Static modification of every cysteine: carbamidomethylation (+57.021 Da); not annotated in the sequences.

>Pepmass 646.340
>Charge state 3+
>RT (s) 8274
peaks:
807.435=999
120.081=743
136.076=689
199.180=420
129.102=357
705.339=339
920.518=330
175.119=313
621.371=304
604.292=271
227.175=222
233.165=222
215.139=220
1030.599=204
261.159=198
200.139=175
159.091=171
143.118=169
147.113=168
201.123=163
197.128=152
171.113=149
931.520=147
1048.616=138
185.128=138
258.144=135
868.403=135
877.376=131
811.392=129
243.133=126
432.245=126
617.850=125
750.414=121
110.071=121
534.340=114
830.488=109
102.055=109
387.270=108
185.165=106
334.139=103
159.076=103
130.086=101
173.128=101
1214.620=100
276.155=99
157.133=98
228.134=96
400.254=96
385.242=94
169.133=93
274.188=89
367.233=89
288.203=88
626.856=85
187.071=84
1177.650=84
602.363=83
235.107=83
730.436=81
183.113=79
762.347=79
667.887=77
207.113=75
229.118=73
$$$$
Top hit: LLSAIDM(+15.99)QEIGESFIVR [0.99]
Modified residues: oxidation on M7
Molecular formula: C85H141N21O28S
Fragment ions: 102.06 -> immonium E, 120.08 -> immonium F, 175.12 -> y1, 199.18 -> a2, 227.18 -> b2, 274.19 -> y2, 367.23 -> b4-18, 385.24 -> b4, 387.27 -> y3, 534.34 -> y4, 621.37 -> y5, 750.41 -> y6, 807.44 -> y7, 920.52 -> y8

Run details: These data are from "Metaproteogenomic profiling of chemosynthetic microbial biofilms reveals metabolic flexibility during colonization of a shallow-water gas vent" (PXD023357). Conditions of this sample: organism: microbial mat metagenome (Epsilon- and Gammaproteobacteria); material: filamentous microbial biofilm; setting: shallow-water marine gas vent, about 3 m depth; extract: total protein, Laemmli buffer and urea, in-gel trypsin digest; method: label-free nanoLC-MS/MS, C18, Q Exactive HF, data-dependent acquisition. Proteolysis was carried out with trypsin.